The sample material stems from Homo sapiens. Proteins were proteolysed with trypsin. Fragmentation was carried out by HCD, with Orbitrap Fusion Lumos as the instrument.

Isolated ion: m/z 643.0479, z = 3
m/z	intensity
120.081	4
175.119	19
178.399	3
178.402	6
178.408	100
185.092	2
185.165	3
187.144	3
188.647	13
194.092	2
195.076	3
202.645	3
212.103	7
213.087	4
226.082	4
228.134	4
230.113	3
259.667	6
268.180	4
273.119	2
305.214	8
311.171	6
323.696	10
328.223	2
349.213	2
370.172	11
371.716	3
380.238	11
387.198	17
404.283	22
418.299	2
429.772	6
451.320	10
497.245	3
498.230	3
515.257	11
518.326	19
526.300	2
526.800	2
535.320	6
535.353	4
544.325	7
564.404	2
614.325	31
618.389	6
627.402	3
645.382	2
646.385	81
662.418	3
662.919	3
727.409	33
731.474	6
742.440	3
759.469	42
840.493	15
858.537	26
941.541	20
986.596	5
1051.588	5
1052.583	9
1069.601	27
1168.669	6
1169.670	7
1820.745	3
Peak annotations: [(175.119, "y1 +R"), (387.198, "y3 +PD"), (515.257, "y4 +Q"), (614.325, "y5 +V"), (727.409, "y6 +I"), (840.493, "y7 +L"), (941.541, "y8 +T"), (1069.601, "y9 +Q"), (1168.669, "y10 +V"), (404.283, "b1 +(tmtpro)-V"), (518.326, "b2 +N"), (646.385, "b3 +Q"), (759.469, "b4 +L"), (858.537, "b5 +V"), (986.596, "b6 +Q"), (273.119, "y2-17"), (370.172, "y3-17"), (497.245, "y4-18"), (498.230, "y4-17"), (1051.588, "y9-18"), (1052.583, "y9-17"), (526.300, "y9-18(2+)"), (742.440, "b4-17"), (618.389, "a3"), (731.474, "a4"), (185.092, "int(PD-28)"), (212.103, "int(QT-18)"), (213.087, "int(PD)"), (228.134, "int(VQ)"), (230.113, "int(QT)"), (328.223, "int(TLI)"), (305.214, "whole tag"), (526.800, "y9-18(2+) iso1"), (1169.670, "y10 iso1")]
First choice: (tmtpro)-VNQLVQTLIVQPDR
Estimated probability: 0.99
Close rivals: none
Modified residues: a TMTpro tag on the N-terminus
Mass error: -0.2 ppm
Backbone bonds with an ion: 12 of 13
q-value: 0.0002
Measured neutral mass: 1926.122 Da
Order not shown by the fragments: P12-D13